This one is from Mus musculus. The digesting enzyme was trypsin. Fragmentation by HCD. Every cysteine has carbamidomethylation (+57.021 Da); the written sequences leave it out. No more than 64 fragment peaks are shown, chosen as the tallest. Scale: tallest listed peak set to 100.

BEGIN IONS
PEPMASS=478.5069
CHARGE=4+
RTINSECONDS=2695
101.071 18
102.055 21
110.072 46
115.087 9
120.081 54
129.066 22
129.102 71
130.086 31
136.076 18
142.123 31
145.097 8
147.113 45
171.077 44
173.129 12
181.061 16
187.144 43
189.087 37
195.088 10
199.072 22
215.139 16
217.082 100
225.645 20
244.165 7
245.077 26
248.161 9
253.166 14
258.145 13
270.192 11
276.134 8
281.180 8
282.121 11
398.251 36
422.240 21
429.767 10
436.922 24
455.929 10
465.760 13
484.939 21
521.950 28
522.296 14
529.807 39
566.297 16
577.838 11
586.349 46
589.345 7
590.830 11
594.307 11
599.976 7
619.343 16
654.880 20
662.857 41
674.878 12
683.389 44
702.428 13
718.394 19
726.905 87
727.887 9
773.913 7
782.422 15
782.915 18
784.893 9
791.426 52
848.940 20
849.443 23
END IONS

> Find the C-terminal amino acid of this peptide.
The residue is lysine (K).

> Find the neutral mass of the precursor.
Mass (neutral) 1909.998 Da, computed as (m/z − 1.00728) × 4.

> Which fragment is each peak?
| m/z | ion |
|---|---|
| 102.06 | Imm-E |
| 110.07 | Imm-H |
| 129.10 | y1-H2O |
| 130.09 | y1-NH3 |
| 147.11 | y1 |
| 187.14 | a2 |
| 189.09 | internal TD-CO |
| 195.09 | internal GH |
| 199.07 | internal TD-H2O |
| 215.14 | b2 |
| 217.08 | internal TD |
| 245.08 | internal DE |
| 248.16 | y2 |
| 282.12 | internal SGH |
| 429.77 | y7 2+ |
| 436.92 | y11 3+ |
| 455.93 | y12 3+ |
| 484.94 | y13 3+ |
| 529.81 | y9 2+ |
| 566.30 | y15 3+ |
| 577.84 | y10-NH3 2+ |
| 586.35 | y10 2+ |
| 599.98 | y16 3+ |
| 654.88 | y11 2+ |
| 674.88 | y12-NH3 2+ |
| 683.39 | y12 2+ |
| 702.43 | y6 |
| 718.39 | y13-NH3 2+ |
| 726.91 | y13 2+ |
| 782.42 | y14-H2O 2+ |
| 782.92 | y14-NH3 2+ |
| 791.43 | y14 2+ |
| 848.94 | y15 2+ |
| 849.44 | y15 2+ isotope |

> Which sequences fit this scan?
ITDESGHLAERALNRTK
How sure: confident, 99%

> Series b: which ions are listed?
b2.

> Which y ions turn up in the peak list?
y1, y2, y6, y7, y9, y10, y11, y12, y13, y14, y15 and y16.